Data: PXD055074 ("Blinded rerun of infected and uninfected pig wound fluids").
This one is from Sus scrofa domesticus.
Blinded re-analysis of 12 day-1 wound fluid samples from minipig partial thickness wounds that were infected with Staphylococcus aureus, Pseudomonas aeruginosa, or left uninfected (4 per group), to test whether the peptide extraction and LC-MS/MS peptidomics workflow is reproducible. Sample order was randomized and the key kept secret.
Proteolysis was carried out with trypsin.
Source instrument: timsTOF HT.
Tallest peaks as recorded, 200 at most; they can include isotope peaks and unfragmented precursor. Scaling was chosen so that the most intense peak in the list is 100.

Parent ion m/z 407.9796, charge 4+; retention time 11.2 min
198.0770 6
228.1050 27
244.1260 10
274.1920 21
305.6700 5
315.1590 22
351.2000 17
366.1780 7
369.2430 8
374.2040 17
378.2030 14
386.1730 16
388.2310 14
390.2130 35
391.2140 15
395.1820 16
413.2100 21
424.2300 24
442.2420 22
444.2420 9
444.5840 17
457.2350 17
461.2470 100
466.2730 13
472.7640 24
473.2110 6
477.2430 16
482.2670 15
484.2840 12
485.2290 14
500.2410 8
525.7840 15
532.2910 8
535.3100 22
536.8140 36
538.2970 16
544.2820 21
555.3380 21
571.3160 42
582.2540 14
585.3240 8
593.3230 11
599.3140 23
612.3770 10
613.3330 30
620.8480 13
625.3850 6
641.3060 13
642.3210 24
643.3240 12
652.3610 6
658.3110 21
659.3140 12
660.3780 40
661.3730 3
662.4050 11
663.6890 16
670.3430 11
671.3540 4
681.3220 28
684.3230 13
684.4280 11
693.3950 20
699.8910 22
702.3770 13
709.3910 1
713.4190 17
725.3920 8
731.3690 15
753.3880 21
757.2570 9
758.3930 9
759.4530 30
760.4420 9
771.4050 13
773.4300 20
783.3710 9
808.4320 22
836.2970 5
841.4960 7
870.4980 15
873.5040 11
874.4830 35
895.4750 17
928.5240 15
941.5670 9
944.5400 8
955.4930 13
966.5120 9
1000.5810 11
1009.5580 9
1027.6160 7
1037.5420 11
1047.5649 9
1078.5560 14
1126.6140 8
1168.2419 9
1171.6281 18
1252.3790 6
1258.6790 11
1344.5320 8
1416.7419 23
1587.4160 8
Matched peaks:
390.2130,y3
461.2470,y4
532.2910,y5
660.3780,y6
759.4530,y7
873.5040,y8
944.5400,y9
472.7640,y9++
536.8140,y10++
1258.6790,y12
1416.7419,y14
585.3240,y11-H2O++
620.8480,y12-H2O++
699.8910,y14-H2O++
391.2140,y3 iso1
Ranking: {"VLSAADKANVKAAWGK": "near certain"}
Modifications: none
Calculated monoisotopic mass: 1627.9046 Da
Precursor error: -9.4 ppm
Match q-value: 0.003
Observed mass: 1627.889 Da
Residues the ladder does not order: V1-L2, S3-A4, A5-D6, W14-K16